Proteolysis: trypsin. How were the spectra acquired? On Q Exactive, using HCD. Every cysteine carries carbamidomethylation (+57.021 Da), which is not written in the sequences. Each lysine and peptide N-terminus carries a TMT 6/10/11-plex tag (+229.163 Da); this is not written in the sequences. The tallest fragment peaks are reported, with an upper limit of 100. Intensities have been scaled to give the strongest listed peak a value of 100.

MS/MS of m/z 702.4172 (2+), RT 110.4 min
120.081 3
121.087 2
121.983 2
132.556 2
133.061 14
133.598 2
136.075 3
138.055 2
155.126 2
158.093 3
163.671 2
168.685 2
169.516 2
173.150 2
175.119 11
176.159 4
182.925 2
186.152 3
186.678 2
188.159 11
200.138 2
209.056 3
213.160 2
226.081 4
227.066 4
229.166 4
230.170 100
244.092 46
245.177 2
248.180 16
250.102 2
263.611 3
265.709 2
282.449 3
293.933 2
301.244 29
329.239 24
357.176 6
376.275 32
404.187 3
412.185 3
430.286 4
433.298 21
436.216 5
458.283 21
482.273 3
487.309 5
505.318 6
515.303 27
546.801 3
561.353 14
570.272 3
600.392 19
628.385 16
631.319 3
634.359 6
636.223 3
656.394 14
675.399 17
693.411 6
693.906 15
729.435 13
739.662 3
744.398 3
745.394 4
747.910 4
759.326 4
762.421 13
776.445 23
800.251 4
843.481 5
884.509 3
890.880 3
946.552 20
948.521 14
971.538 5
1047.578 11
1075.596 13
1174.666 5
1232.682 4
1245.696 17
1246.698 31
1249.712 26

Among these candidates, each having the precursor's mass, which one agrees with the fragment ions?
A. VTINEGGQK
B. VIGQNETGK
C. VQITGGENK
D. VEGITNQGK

Option D.

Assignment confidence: 0.99
Ions assigned:
230.170 → cleaved tag
301.244 → a1
329.239 → b1
376.275 → y1
430.286 → a2
433.298 → y2
458.283 → b2
487.309 → a3
515.303 → b3
561.353 → y3
600.392 → a4
628.385 → b4
675.399 → y4
693.411 → parent-H2O^2
693.906 → parent-NH3^2
729.435 → b5
776.445 → y5
843.481 → b6
946.552 → y7
971.538 → b7
1075.596 → y8